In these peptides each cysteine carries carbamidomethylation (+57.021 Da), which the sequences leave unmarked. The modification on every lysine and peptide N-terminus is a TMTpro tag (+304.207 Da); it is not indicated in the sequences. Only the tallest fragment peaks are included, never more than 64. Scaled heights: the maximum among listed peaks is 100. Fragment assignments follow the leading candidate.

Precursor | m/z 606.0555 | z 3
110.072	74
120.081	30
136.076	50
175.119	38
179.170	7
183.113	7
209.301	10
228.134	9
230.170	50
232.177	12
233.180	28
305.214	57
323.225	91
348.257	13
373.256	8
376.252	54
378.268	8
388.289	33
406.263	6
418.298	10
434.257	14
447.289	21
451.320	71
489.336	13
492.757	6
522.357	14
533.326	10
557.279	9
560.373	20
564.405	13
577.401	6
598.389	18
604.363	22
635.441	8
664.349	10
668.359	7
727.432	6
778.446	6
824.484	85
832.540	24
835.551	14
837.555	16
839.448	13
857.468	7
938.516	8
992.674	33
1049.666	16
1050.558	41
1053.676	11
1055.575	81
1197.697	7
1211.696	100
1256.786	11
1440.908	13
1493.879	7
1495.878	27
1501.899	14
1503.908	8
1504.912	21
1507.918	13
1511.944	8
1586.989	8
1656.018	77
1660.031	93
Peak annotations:
y4: 824.484
y1: 451.320
cleaved tag: 305.214
b1: 376.252
b4: 992.674
imm. F: 120.081
b2: 447.289
b3: 560.373
y2: 598.389
y7: 1440.908
a1: 348.257
y5: 1256.786
y3: 727.432
Possible sequences:
- AALKPQ(+0.98)FK [0.99]
Modifications: deamidation on Q6 | Share of listed intensity explained: 26% | Bonds covered: 7 of 7 | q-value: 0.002 | Neutral mass: 1815.145 Da | Order taken from the database: none

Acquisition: The sample material stems from Python bivittatus. Sample conditions: material: heart ventricle tissue; mixed: pooled feeding timepoints (TMT multiplex). Protease for the digest: trypsin. Instrument used: Q Exactive HF-X. The software merged each recognised isotope cluster into one peak at charge 1.